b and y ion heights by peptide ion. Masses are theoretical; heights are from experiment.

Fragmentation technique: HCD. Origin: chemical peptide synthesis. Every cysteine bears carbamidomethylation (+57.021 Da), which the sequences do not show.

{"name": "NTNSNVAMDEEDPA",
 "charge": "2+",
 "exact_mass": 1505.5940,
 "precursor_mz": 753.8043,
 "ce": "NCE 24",
 "mz": [187.108, 216.098, 302.135, 431.177, 531.216, 630.284, 675.247, 701.321, 806.287, 832.362, 877.324, 947.389, 1205.474, 1320.501],
 "height": [100, 5, 16, 2, 3, 23, 6, 11, 6, 4, 10, 4, 7, 20],
 "ann": ["y2", "b2", "y3", "y4", "b5", "b6", "y6", "b7", "y7", "b8", "y8", "b9", "b11", "b12"]}

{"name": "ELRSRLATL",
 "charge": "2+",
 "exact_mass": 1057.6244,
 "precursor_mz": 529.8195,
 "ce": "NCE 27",
 "mz": [132.102, 233.150, 243.134, 321.688, 378.230, 399.235, 408.756, 413.748, 464.272, 465.298, 486.267, 573.372, 642.368, 660.404],
 "height": [6, 11, 1, 4, 2, 3, 5, 3, 11, 100, 1, 1, 1, 7],
 "ann": ["y1", "y2", "b2", "b5(2+)", "b6(2+)", "b3", "y7(2+)", "b7(2+)", "b8(2+)", "y8(2+)", "b4", "y5", "b5", "y6"]}

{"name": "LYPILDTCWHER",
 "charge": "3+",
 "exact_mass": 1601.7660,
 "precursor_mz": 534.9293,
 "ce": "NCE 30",
 "mz": [175.119, 221.114, 277.155, 304.162, 314.154, 394.169, 441.220, 444.693, 502.206, 558.748, 615.290, 627.300, 663.817, 745.348, 787.330, 888.378, 1003.405, 1116.489, 1229.573],
 "height": [9, 1, 16, 12, 1, 4, 18, 22, 23, 100, 33, 14, 96, 3, 14, 28, 40, 59, 8],
 "ann": ["y1", "y3(2+)", "b2", "y2", "y4(2+)", "y5(2+)", "y3", "y6(2+)", "y7(2+)", "y8(2+)", "y9(2+)", "y4", "y10(2+)", "y11(2+)", "y5", "y6", "y7", "y8", "y9"]}

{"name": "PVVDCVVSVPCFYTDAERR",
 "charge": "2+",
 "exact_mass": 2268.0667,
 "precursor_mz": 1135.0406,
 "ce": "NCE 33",
 "mz": [175.119, 197.128, 296.197, 331.220, 411.224, 531.300, 571.254, 657.798, 670.323, 750.849, 769.391, 800.383, 856.423, 929.932, 987.446, 1036.980, 1086.514, 1314.590, 1599.758],
 "height": [17, 8, 7, 12, 13, 35, 10, 3, 14, 6, 15, 2, 3, 100, 7, 7, 2, 16, 3],
 "ann": ["y1", "b2", "b3", "y2", "b4", "y4", "b5", "y10(2+)", "b6", "y12(2+)", "b7", "y13(2+)", "b8", "y15(2+)", "y16(2+)", "y17(2+)", "y18(2+)", "y10", "y13"]}

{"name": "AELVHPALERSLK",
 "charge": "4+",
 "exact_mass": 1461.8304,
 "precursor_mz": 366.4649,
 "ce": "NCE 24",
 "mz": [147.113, 201.087, 260.197, 305.187, 314.171, 350.873, 373.232, 383.896, 408.751, 421.591, 457.277, 503.330, 525.806, 550.298, 575.341, 631.883, 632.373, 745.457, 816.494, 913.547],
 "height": [20, 16, 6, 11, 3, 46, 3, 11, 7, 25, 100, 3, 42, 3, 13, 3, 6, 7, 8, 18],
 "ann": ["y1", "b2", "y2", "y8(3+)", "b3", "y9(3+)", "y6(2+)", "y10(3+)", "y7(2+)", "y11(3+)", "y8(2+)", "y4", "y9(2+)", "b5", "y10(2+)", "y11(2+)", "y5", "y6", "y7", "y8"]}

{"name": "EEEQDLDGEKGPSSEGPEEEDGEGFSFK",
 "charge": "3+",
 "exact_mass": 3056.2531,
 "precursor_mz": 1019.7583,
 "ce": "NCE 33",
 "mz": [147.113, 259.092, 294.181, 381.213, 388.135, 516.194, 528.282, 585.303, 631.221, 685.791, 714.346, 771.367, 886.394, 914.381, 942.892, 1006.940, 1015.437, 1099.972, 1144.479, 1157.485, 1214.027, 1230.512, 1271.541, 1273.522, 1327.565, 1370.575, 1427.596, 1556.639, 1884.777],
 "height": [34, 71, 45, 78, 20, 7, 24, 87, 13, 33, 16, 100, 62, 8, 4, 14, 49, 11, 49, 9, 5, 5, 7, 23, 7, 36, 43, 7, 5],
 "ann": ["y1", "b2", "y2", "y3", "b3", "b4", "y4", "y5", "b5", "y12(2+)", "y6", "y7", "y8", "y17(2+)", "y18(2+)", "y19(2+)", "y9", "y21(2+)", "y10", "y22(2+)", "y23(2+)", "b11", "y24(2+)", "y11", "b12", "y12", "y13", "y14", "y18"]}

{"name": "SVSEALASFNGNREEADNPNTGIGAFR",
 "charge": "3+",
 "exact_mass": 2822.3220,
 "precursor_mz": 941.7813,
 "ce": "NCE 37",
 "mz": [175.119, 187.108, 274.140, 322.187, 393.224, 403.182, 450.246, 466.751, 474.219, 563.330, 620.352, 721.399, 823.898, 835.442, 880.919, 909.430, 932.495, 966.451, 1039.986, 1046.538, 1083.502, 1102.496, 1119.020, 1161.565, 1175.562, 1211.081, 1232.602, 1275.602, 1319.118, 1361.644, 1490.687, 1591.735],
 "height": [38, 56, 13, 7, 5, 8, 35, 5, 11, 9, 25, 20, 5, 13, 4, 13, 71, 16, 21, 100, 63, 5, 72, 16, 37, 21, 16, 5, 21, 8, 7, 6],
 "ann": ["y1", "b2", "b3", "y2", "y3", "b4", "y4", "y9(2+)", "b5", "y5", "y6", "y7", "y15(2+)", "y8", "y16(2+)", "y17(2+)", "y9", "y18(2+)", "y19(2+)", "y10", "y20(2+)", "b21(2+)", "y21(2+)", "y11", "y22(2+)", "y23(2+)", "y12", "y24(2+)", "y25(2+)", "y13", "y14", "b15"]}

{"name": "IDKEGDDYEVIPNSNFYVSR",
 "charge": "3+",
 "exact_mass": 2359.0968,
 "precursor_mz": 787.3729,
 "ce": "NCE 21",
 "mz": [175.119, 229.118, 262.151, 357.213, 361.219, 468.701, 486.256, 493.738, 524.283, 533.222, 542.265, 543.277, 582.756, 598.807, 639.298, 648.341, 658.304, 671.351, 687.825, 712.862, 744.846, 773.331, 785.394, 845.384, 872.426, 918.918, 936.395, 986.469, 1000.450, 1049.984, 1065.437, 1083.522, 1164.505, 1196.606, 1277.590, 1295.674],
 "height": [1, 1, 2, 1, 1, 1, 1, 1, 3, 9, 100, 13, 27, 12, 9, 1, 1, 2, 1, 1, 1, 1, 2, 1, 3, 1, 2, 3, 1, 1, 9, 58, 23, 3, 18, 1],
 "ann": ["y1", "b2", "y2", "b3", "y3", "b8(2+)", "b4", "y8(2+)", "y4", "b9(2+)", "y9(2+)", "b5", "b10(2+)", "y10(2+)", "b11(2+)", "y11(2+)", "b6", "y5", "b12(2+)", "y12(2+)", "b13(2+)", "b7", "y6", "b15(2+)", "y7", "b16(2+)", "b8", "y8", "b17(2+)", "b18(2+)", "b9", "y9", "b10", "y10", "b11", "y11"]}

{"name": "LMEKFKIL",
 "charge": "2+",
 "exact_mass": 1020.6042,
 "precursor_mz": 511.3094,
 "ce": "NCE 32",
 "mz": [132.102, 245.132, 245.186, 373.281, 374.174, 445.762, 454.767, 502.269, 520.349, 648.444, 649.338, 890.517, 908.527],
 "height": [100, 90, 52, 42, 29, 55, 83, 36, 48, 58, 69, 37, 83],
 "ann": ["y1", "b2", "y2", "y3", "b3", "b7(2+)", "y7(2+)", "b4", "y4", "y5", "b5", "b7", "y7"]}

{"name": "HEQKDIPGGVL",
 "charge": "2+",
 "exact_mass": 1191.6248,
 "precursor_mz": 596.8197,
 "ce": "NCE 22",
 "mz": [132.102, 267.109, 424.717, 442.266, 453.227, 481.738, 531.272, 555.350, 638.289, 751.373, 926.531, 1055.573],
 "height": [3, 10, 2, 32, 3, 6, 100, 5, 5, 34, 8, 8],
 "ann": ["y1", "b2", "b7(2+)", "y5", "b8(2+)", "b9(2+)", "b10(2+)", "y6", "b5", "b6", "y9", "y10"]}

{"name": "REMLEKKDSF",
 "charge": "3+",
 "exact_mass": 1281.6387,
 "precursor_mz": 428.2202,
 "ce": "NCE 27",
 "mz": [166.086, 253.118, 286.151, 312.671, 417.191, 458.258, 496.240, 515.771, 530.276, 559.287, 624.335, 659.318, 753.378],
 "height": [100, 8, 18, 7, 57, 12, 11, 29, 29, 61, 31, 22, 14],
 "ann": ["y1", "y2", "b2", "y5(2+)", "b3", "b7(2+)", "y4", "b8(2+)", "b4", "b9(2+)", "y5", "b5", "y6"]}